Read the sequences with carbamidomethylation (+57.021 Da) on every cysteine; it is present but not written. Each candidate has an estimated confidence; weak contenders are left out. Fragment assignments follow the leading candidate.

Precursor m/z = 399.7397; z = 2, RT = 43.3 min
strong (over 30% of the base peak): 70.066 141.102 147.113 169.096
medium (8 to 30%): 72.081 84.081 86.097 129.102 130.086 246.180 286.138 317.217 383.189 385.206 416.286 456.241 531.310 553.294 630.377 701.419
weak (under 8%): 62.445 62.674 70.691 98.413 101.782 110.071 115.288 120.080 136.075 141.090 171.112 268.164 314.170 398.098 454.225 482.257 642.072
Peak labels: {"70.066": "imm. P", "72.081": "imm. V", "84.081": "imm. K-NH3", "129.102": "y1-H2O", "130.086": "y1-NH3", "141.102": "a2", "147.113": "y1", "169.096": "b2", "171.112": "int AV", "246.180": "y2", "268.164": "b3", "286.138": "int AVD", "314.170": "int VDV", "317.217": "y3", "383.189": "b4", "385.206": "int AVDV", "416.286": "y4", "482.257": "b5", "531.310": "y5", "553.294": "b6", "630.377": "y6", "701.419": "y7"}
Best candidate: PAVDVAVK [99%]
Mass error: +0.2 ppm
Explained intensity: 88%
Bonds covered: 7 of 7
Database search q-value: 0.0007
From protein: Transthyretin (Ttr, P07309)
Residues: 44-51
Precursor neutral mass: 797.465 Da
Peptide ends: one end was not made by the enzyme
Order not shown by the fragments: none

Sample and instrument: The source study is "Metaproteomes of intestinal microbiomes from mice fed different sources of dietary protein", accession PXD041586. Sample details: strain: C57BL/6J; material: feces; treatment: 20% casein protein diet. Cleaved with trypsin. Acquisition details: instrument Q Exactive HF, fragmentation HCD.